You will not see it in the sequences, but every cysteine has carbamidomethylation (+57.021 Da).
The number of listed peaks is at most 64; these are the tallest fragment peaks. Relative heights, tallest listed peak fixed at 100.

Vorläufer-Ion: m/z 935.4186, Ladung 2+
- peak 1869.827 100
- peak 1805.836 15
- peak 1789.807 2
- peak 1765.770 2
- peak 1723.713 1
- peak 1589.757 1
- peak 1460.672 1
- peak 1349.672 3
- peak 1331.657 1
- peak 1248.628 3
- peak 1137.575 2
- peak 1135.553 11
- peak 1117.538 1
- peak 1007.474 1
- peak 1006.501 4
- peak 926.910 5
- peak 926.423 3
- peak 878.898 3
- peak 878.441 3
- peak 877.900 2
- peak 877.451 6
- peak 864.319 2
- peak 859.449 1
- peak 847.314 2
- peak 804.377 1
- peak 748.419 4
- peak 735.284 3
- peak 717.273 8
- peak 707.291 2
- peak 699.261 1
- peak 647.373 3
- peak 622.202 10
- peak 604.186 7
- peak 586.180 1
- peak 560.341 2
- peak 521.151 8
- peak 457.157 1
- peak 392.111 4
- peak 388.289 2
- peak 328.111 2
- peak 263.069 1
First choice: DM[Oxidation]EETIEEETSGDLKK (99%)
Mods: oxidation on M2
Elemental formula: C75H124N18O35S
Theoretical neutral mass: 1868.8197 Da
Explained intensity: 87%
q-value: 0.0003
Protein's organism: Mus musculus
Precursor neutral mass: 1868.823 Da
Annotated peaks:
- peak 1869.827 100 <prec+>
- peak 1805.836 15 <?>
- peak 1789.807 2 <?>
- peak 1765.770 2 <?>
- peak 1723.713 1 <b15+>
- peak 1589.757 1 <y14-H2O+>
- peak 1460.672 1 <?>
- peak 1349.672 3 <y12+>
- peak 1331.657 1 <y12-H2O+>
- peak 1248.628 3 <y11+>
- peak 1137.575 2 <?>
- peak 1135.553 11 <y10+>
- peak 1117.538 1 <y10-H2O+>
- peak 1007.474 1 <?>
- peak 1006.501 4 <y9+>
- peak 926.910 5 <prec-NH3++>
- peak 926.423 3 <prec-H2O++>
- peak 878.898 3 <?>
- peak 878.441 3 <?>
- peak 877.900 2 <y15++>
- peak 877.451 6 <y8+>
- peak 864.319 2 <b7+>
- peak 859.449 1 <y8-H2O+>
- peak 847.314 2 <?>
- peak 804.377 1 <y14++>
- peak 748.419 4 <y7+>
- peak 735.284 3 <b6+>
- peak 717.273 8 <b6-H2O+>
- peak 707.291 2 <a6+>
- peak 699.261 1 <?>
- peak 647.373 3 <y6+>
- peak 622.202 10 <b5+>
- peak 604.186 7 <b5-H2O+>
- peak 586.180 1 <?>
- peak 560.341 2 <y5+>
- peak 521.151 8 <b4+>
- peak 457.157 1 <b4-CH4SO+>
- peak 392.111 4 <b3+>
- peak 388.289 2 <y3+>
- peak 328.111 2 <b3-CH4SO+>
- peak 263.069 1 <b2+>

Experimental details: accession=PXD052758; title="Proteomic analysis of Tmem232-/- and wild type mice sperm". Source organism: Mus musculus. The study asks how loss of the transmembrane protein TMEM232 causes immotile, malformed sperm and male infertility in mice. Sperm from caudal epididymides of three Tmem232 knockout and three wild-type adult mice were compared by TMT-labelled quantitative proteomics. Sample conditions: material: sperm from caudal epididymis; time: 8 weeks old; multiplexed genotypes: Tmem232 knockout and wild type. The peptides come from proteins digested with trypsin. Mass spectrometer: timsTOF Pro. Processing: isotope clusters collapsed and converted to charge 1; other peaks left as measured.